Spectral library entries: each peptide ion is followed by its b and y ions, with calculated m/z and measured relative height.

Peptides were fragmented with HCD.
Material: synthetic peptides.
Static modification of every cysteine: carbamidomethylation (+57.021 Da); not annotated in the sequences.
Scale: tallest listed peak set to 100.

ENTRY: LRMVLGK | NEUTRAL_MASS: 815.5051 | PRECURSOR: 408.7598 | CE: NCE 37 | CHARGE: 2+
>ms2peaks
147.113 45 "y1"
204.134 61 "y2"
270.192 48 "b2"
317.218 12 "y3"
401.233 57 "b3"
416.287 1 "y4"
500.301 100 "b4"
547.327 2 "y5"
613.385 31 "b5"
670.407 29 "b6"
703.428 3 "y6"
//

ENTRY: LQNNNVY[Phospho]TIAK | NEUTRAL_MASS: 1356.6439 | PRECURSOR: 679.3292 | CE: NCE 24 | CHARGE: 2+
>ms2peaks
147.113 8 "y1"
218.150 12 "y2"
242.150 50 "b2"
331.234 3 "y3"
356.193 9 "b3"
432.282 8 "y4"
470.236 5 "b4"
558.758 17 "y9++"
584.279 6 "b5"
622.787 23 "y10++"
675.311 36 "y5"
683.347 4 "b6"
774.380 15 "y6"
888.423 19 "y7"
926.377 2 "b7"
1002.466 22 "y8"
1027.424 1 "b8"
1116.509 100 "y9"
1140.509 2 "b9"
//

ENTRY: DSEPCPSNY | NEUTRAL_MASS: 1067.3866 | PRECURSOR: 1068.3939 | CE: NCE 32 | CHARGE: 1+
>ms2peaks
182.081 2 "y1"
203.066 3 "b2"
296.124 22 "y2"
332.109 2 "b3"
383.156 13 "y3"
429.162 3 "b4"
480.209 100 "y4"
589.192 2 "b5"
640.240 11 "y5"
737.292 24 "y6"
//

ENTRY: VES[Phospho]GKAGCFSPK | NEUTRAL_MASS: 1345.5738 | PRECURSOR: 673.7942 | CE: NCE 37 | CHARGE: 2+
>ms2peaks
147.113 28 "y1"
229.118 9 "b2"
244.166 100 "y2"
331.198 23 "y3"
447.729 3 "y8++"
476.239 2 "y9++"
478.266 7 "y4"
638.297 6 "y5"
695.318 34 "y6"
766.355 70 "y7"
894.450 7 "y8"
951.472 15 "y9"
//

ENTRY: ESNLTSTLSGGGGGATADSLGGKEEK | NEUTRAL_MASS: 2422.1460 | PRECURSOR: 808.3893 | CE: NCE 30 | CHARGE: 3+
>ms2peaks
147.113 8 "y1"
217.082 9 "b2"
276.155 10 "y2"
331.125 45 "b3"
405.198 7 "y3"
424.230 3 "y8++"
444.209 17 "b4"
517.262 6 "y10++"
533.293 4 "y4"
545.257 10 "b5"
567.786 5 "y11++"
590.314 8 "y5"
603.304 4 "y12++"
631.815 4 "y13++"
632.289 4 "b6"
647.336 32 "y6"
660.326 5 "y14++"
688.836 10 "y15++"
717.347 17 "y16++"
733.336 1 "b7"
745.858 56 "y17++"
760.420 9 "y7"
789.374 100 "y18++"
845.916 47 "y19++"
846.420 44 "b8"
847.452 30 "y8"
896.440 41 "y20++"
933.452 1 "b9"
939.956 79 "y21++"
962.479 21 "y9"
990.474 85 "b10"
1033.516 18 "y10"
1047.021 10 "y23++"
1104.043 6 "y24++"
1104.517 7 "b12"
1134.564 22 "y11"
1205.601 5 "y12"
1262.622 7 "y13"
1319.644 8 "y14"
1376.665 6 "y15"
1433.687 4 "y16"
1490.708 8 "y17"
1577.740 7 "y18"
//

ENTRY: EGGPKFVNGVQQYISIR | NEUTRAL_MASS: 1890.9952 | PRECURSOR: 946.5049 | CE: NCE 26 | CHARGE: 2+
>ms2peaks
175.119 50 "y1"
375.235 50 "y3"
616.309 25 "b6"
715.377 25 "b7"
824.962 75 "y14++"
853.473 50 "y15++"
881.984 50 "y16++"
1063.589 50 "y9"
1177.632 100 "y10"
1276.701 100 "y11"
1423.769 75 "y12"
//

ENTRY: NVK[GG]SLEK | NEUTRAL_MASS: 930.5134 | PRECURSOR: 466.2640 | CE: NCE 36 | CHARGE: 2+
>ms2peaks
147.113 60 "y1"
276.155 28 "y2"
389.239 19 "y3"
456.257 16 "b3"
476.271 69 "y4"
718.409 100 "y5"
817.478 17 "y6"
//

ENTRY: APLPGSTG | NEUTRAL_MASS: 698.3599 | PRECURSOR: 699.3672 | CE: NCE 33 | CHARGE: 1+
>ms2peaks
169.097 9 "b2"
177.087 1 "y2"
264.119 3 "y3"
282.181 4 "b3"
321.140 2 "y4"
379.234 2 "b4"
418.193 100 "y5"
436.255 2 "b5"
523.287 2 "b6"
531.277 6 "y6"
628.330 2 "y7"
//

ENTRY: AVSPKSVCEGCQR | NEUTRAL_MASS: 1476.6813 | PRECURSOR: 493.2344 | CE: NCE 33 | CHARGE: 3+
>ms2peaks
171.113 51 "b2"
175.119 10 "y1"
258.145 7 "b3"
260.618 2 "y4++"
303.178 7 "y2"
405.155 4 "y6++"
463.208 10 "y3"
520.230 55 "y4"
562.253 50 "y9++"
570.325 2 "b6"
610.779 60 "y10++"
649.272 38 "y5"
654.295 100 "y11++"
669.393 2 "b7"
703.829 2 "y12++"
809.303 44 "y6"
829.424 1 "b8"
908.371 29 "y7"
995.403 78 "y8"
1123.498 17 "y9"
//

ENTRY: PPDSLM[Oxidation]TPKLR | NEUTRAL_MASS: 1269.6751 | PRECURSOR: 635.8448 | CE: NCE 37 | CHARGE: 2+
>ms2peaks
175.119 100 "y1"
195.113 17 "b2"
288.203 11 "y2"
310.140 19 "b3"
381.221 9 "y6++"
397.172 23 "b4"
481.279 15 "y8++"
510.256 8 "b5"
513.351 80 "y4"
538.792 8 "y9++"
587.318 67 "y10++"
614.398 49 "y5"
761.434 28 "y6"
874.518 17 "y7"
961.550 24 "y8"
1076.577 32 "y9"
1173.630 31 "y10"
//

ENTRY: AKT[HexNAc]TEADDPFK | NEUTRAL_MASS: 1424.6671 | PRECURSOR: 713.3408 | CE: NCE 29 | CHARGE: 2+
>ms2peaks
147.113 14 "y1"
200.139 53 "b2"
391.234 100 "y3"
506.261 22 "y4"
692.325 23 "y6"
821.368 20 "y7"
922.415 44 "y8"
//

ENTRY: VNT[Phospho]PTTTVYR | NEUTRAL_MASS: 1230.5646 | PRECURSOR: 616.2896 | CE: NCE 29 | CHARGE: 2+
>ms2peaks
175.119 19 "y1"
214.119 26 "b2"
338.182 8 "y2"
395.133 21 "b3"
419.227 13 "y7++"
437.251 7 "y3"
538.298 19 "y4"
639.346 17 "y5"
740.394 17 "y6"
837.446 100 "y7"
1018.461 5 "y8"
//

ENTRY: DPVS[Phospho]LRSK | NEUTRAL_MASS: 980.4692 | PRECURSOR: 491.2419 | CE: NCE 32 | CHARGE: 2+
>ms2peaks
147.113 53 "y1"
213.087 56 "b2"
234.145 20 "y2"
312.155 12 "b3"
390.246 19 "y3"
433.728 100 "y7++"
503.330 34 "y4"
670.328 52 "y5"
769.397 7 "y6"
//

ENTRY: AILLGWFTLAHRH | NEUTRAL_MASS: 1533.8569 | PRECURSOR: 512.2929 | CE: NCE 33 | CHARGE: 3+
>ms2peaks
156.077 19 "y1"
185.128 70 "b2"
298.213 24 "b3"
312.178 16 "y2"
367.706 6 "y6++"
441.241 19 "y7++"
449.237 20 "y3"
520.274 32 "y4"
534.280 13 "y8++"
562.791 100 "y9++"
619.333 63 "y10++"
633.358 21 "y5"
675.875 70 "y11++"
732.417 4 "y12++"
734.406 44 "y6"
881.474 45 "y7"
1067.553 5 "y8"
1124.575 20 "y9"
//